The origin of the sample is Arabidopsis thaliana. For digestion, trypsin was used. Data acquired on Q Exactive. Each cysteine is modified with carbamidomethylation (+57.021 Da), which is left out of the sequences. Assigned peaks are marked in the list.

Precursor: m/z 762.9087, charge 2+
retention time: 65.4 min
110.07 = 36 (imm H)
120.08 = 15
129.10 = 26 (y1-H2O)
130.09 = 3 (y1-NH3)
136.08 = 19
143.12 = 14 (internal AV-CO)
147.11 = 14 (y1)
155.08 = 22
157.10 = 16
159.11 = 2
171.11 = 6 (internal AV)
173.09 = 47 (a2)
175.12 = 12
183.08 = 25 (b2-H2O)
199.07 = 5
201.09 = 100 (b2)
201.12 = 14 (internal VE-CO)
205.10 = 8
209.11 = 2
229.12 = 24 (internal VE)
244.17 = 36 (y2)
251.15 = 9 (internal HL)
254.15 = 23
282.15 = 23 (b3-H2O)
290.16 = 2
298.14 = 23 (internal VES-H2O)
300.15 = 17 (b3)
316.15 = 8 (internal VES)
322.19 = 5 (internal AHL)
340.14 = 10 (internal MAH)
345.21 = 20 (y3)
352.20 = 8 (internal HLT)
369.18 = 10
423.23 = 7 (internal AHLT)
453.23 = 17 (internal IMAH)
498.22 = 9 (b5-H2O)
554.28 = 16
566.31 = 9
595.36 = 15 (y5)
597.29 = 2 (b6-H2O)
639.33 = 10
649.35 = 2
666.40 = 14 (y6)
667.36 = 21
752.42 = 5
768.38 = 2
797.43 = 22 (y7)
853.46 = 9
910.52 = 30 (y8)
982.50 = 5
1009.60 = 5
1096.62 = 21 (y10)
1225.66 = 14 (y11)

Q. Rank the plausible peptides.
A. EAVESVIMAHLTPK
Probability: 99%

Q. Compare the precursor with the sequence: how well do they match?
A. The calculated m/z is 762.9082, so the error is +0.7 ppm.

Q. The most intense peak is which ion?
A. m/z 201.09: b2, the first 2 residues (EA), charge 1+.

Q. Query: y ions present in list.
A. y1, y2, y3, y5, y6, y7, y8, y10 and y11.

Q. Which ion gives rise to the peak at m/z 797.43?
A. The peak at m/z 797.43 is assigned to y7, which represents the last 7 residues (MAHLTPK), charge 1+.